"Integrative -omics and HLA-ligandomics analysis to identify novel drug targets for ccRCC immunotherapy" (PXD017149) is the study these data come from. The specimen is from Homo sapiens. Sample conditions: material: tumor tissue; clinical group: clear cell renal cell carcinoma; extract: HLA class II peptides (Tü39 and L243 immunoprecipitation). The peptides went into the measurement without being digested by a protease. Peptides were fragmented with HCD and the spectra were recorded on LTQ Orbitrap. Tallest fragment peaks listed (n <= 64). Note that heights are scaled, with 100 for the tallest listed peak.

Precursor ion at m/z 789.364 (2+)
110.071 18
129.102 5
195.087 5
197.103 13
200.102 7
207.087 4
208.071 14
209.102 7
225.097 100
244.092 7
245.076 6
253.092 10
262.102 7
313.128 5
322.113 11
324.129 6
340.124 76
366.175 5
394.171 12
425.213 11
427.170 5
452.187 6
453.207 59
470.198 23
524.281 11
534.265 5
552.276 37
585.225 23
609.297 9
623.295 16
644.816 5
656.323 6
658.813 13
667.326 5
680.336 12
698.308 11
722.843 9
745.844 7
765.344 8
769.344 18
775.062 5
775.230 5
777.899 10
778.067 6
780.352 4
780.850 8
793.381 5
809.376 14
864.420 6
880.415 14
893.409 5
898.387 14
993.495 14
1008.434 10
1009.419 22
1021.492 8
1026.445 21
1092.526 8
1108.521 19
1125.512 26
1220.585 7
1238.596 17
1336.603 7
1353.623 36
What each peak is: y2 +QD at 262.102 | y4 +HA at 470.198 | y5 +D at 585.225 | y6 +I at 698.308 | y7 +A at 769.344 | y8 +E at 898.387 | y9 +Q at 1026.445 | y10 +V at 1125.512 | y11 +L at 1238.596 | y12 +D at 1353.623 | y13++ +H at 745.844 | b2 +SH at 225.097 | b3 +D at 340.124 | b4 +L at 453.207 | b5 +V at 552.276 | b6 +Q at 680.336 | b7 +E at 809.376 | b8 +A at 880.415 | b9 +I at 993.495 | b10 +D at 1108.521 | b11++ +H at 623.295 | b12++ +A at 658.813 | b13++ +Q at 722.843 | y2-H2O at 244.092 | y2-NH3 at 245.076 | y4-H2O at 452.187 | y9-H2O at 1008.434 | y9-NH3 at 1009.419 | y11-H2O at 1220.585 | y12-NH3 at 1336.603 | b2-H2O at 207.087 | b3-H2O at 322.113 | b5-H2O at 534.265 | a2 at 197.103 | a4 at 425.213 | a5 at 524.281 | p-H2O++ at 780.352 | p-NH3++ at 780.850 | int. AQ at 200.102 | int. HA at 209.102 | int. HD at 253.092 | int. DHA at 324.129 | int. HDL at 366.175 | Imm-H at 110.071
Candidate peptides:
1. SHDLVQEAIDHAQD - high
Calculated monoisotopic mass: 1576.7118 Da
Explained intensity: 85%
Bonds covered: 13 of 13
Protein's organism: Homo sapiens